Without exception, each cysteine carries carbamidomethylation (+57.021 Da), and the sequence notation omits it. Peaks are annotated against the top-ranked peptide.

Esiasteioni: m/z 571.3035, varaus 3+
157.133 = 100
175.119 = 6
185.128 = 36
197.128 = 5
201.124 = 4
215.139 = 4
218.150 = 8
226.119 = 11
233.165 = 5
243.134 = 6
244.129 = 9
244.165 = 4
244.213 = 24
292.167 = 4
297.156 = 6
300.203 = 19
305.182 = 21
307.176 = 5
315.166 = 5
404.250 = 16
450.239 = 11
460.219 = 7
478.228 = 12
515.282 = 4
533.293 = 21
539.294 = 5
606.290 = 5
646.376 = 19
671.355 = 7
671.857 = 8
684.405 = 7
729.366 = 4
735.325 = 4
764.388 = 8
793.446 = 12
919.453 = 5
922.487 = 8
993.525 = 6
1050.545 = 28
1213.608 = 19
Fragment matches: 157.133: a(2)+; 185.128: b(2)+; 201.124: y(2)-NH3+; 215.139: internal LE-CO; 218.150: y(2)+; 243.134: internal LE; 244.129: internal DK; 292.167: internal KY; 305.182: y(3)+; 315.166: internal ADK; 404.250: y(4)+; 478.228: internal ADKY; 515.282: y(5)-H2O+; 533.293: y(5)+; 646.376: y(6)+; 671.355: y(12)++; 671.857: y(12)++ 13C; 764.388: y(14)++; 793.446: y(7)+; 919.453: b(9)+; 922.487: y(8)+; 993.525: y(9)+; 1050.545: y(10)+; 1213.608: y(11)+
Proposed peptide: ALADKYGAEFLEVSAK
ID confidence: 99%
Modified residues: none
Mass error: +3.4 ppm
Share of listed intensity explained: 74%
Observed mass: 1710.889 Da
Residues whose order the peaks leave open: A1-L2, A3-D4, A15-K16

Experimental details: The sample analysed here came from Entamoeba histolytica HM-1:IMSS. Digestion enzyme: trypsin. Acquisition instrument: Orbitrap Fusion Lumos.